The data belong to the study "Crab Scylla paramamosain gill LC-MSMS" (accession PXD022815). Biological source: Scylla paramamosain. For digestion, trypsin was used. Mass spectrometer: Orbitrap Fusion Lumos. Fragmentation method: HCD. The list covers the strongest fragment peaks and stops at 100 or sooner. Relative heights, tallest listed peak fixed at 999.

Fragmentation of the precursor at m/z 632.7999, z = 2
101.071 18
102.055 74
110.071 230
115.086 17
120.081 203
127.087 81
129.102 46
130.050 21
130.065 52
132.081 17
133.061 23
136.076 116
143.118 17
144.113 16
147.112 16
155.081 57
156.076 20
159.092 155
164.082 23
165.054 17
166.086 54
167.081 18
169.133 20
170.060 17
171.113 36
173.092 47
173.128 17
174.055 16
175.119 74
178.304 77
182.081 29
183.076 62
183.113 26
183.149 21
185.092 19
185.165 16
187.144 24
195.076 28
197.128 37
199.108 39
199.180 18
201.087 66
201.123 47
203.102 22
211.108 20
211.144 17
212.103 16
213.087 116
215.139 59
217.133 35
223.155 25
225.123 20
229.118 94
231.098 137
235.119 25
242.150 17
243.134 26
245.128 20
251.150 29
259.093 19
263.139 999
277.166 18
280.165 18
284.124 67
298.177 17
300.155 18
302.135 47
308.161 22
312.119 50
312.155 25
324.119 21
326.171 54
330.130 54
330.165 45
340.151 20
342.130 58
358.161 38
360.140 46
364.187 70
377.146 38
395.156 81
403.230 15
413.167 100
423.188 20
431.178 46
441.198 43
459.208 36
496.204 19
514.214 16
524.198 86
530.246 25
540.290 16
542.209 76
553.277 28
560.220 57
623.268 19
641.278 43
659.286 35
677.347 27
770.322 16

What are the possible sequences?
EAETEVEITPF, probability 99%

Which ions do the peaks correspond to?
102.06 [a1], 120.08 [imm F], 166.09 [y1], 173.09 [a2], 183.08 [b2-H2O], 201.09 [b2], 245.13 [y2-H2O], 263.14 [y2], 302.14 [a3], 312.12 [b3-H2O], 312.16 [internal TEV-H2O], 330.13 [b3], 330.17 [internal TEV], 340.15 [internal EVE-H2O], 342.13 [internal ETE-H2O], 358.16 [internal EVE], 360.14 [internal ETE], 364.19 [y3], 413.17 [b4-H2O], 431.18 [b4], 459.21 [internal ETEV], 542.21 [b5-H2O], 560.22 [b5], 641.28 [b6-H2O], 659.29 [b6], 770.32 [b7-H2O]

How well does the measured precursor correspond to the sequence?
Error -1.4 ppm vs. calculated m/z 632.8008.